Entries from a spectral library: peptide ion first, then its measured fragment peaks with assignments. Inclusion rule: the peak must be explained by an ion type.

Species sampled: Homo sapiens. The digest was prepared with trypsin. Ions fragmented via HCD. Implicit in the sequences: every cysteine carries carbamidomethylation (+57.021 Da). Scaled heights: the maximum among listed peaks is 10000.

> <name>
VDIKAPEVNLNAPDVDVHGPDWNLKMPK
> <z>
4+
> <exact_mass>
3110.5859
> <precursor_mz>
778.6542
n	m/z	abundance	Ion
1	129.10	9265	y1-H2O
2	147.11	2706	y1
3	169.10	1515	internal AP
4	187.11	1852	a2
5	213.09	2410	internal PD
6	215.10	2352	b2
7	228.13	1729	internal NL
8	244.17	10000	y2
9	375.21	3431	y3
10	427.18	4085	internal PDVD
11	440.21	1717	internal PEVN
12	483.77	2072	b9++
13	526.25	2029	internal PDVDV
14	527.32	3683	b5
15	661.84	2096	y11++
16	663.31	2432	internal PDVDVH
17	753.41	4261	b7
18	818.42	3060	y14++
19	852.48	4420	b8
20	875.93	2398	y15++
21	924.46	8217	y16++
22	966.52	6463	b9
23	1017.01	1512	y18++
24	1185.60	4588	y10
25	1322.67	2776	y11
ID confidence: very strong